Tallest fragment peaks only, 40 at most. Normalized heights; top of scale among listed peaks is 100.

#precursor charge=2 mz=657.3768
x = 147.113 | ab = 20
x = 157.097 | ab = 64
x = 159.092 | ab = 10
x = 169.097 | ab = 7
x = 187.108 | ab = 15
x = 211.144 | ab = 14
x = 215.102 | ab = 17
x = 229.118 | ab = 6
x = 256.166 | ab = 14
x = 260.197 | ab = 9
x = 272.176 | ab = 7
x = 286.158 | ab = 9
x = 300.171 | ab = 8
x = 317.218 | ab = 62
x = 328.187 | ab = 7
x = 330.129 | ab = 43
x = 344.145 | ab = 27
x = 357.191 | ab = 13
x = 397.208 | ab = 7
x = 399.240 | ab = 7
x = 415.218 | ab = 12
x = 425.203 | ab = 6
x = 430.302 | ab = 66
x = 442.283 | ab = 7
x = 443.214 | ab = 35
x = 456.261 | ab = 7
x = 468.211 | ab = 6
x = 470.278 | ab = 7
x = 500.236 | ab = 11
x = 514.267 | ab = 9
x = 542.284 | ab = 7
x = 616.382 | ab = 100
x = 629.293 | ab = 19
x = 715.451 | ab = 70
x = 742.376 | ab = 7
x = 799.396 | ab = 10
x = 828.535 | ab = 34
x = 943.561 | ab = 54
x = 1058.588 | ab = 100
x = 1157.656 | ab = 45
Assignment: GVVDDLVWLGLK
Match probability: 0.99
Formula: C62H100N14O17 | Theoretical neutral mass: 1312.7391 Da | Share of listed intensity explained: 88% | Backbone bonds with an ion: 10 of 11 | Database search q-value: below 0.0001 | Taxon: Bdellovibrio bacteriovorus
Matched peaks: 147.113 is y1 | 157.097 is b2 | 159.092 is imm(W) | 187.108 is int VD-CO | 215.102 is int VD | 229.118 is int DL | 256.166 is b3 | 260.197 is y2 | 272.176 is int WL-CO | 300.171 is int WL | 317.218 is y3 | 328.187 is int DLV | 330.129 is int VDD | 344.145 is int DDL | 357.191 is int WLG | 399.240 is int LVW | 430.302 is y4 | 443.214 is int VDDL | 456.261 is int VWLG | 468.211 is b5-H2O | 470.278 is int WLGL | 514.267 is int DLVW | 616.382 is y5 | 715.451 is y6 | 828.535 is y7 | 943.561 is y8 | 1058.588 is y9 | 1157.656 is y10

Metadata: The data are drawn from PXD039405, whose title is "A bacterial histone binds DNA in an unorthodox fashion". Recorded for this sample: organism: Bdellovibrio bacteriovorus; material: cells; extract: whole cell extract; method: Q Exactive, HCD, 120 min gradient. Proteins were cut into peptides with trypsin. Which fragmentation method? HCD.